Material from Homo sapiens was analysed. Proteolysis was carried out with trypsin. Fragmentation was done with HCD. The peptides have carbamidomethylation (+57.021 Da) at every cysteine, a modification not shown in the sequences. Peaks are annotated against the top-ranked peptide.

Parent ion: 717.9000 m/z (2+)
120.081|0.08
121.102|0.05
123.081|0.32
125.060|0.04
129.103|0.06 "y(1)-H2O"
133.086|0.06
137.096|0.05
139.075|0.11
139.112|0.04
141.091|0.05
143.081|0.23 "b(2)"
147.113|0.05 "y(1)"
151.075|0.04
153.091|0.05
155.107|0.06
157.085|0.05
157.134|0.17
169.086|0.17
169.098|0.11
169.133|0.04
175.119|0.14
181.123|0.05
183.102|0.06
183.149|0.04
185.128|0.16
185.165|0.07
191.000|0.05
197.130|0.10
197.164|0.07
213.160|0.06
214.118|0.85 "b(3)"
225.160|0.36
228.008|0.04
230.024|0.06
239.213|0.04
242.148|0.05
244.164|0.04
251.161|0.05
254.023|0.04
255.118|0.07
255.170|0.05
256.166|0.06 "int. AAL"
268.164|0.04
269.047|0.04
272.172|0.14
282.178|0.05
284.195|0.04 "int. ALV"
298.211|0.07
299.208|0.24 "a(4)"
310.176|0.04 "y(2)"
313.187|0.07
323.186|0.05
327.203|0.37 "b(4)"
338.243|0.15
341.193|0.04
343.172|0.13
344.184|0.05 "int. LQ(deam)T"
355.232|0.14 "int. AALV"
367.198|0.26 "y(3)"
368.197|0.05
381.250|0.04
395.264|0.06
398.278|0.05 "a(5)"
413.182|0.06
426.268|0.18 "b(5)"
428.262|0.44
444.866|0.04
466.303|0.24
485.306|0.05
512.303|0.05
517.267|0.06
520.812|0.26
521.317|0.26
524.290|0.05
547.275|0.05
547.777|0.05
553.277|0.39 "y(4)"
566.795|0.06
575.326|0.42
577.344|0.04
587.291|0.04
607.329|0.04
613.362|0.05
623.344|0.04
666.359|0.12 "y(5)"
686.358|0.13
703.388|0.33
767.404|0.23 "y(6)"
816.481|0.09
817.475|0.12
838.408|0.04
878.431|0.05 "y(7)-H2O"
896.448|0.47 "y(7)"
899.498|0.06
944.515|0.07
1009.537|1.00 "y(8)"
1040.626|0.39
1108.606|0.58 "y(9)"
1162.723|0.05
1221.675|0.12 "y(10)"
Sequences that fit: {"AAALVLQ(deam)TIWGYK": "99%"}
Formula: C69H107N15O18; Calculated mass: 1433.7919 Da; Bond coverage: 11 of 12; Protein: Catenin delta-1 (CTNND1, O60716); Taxon: Homo sapiens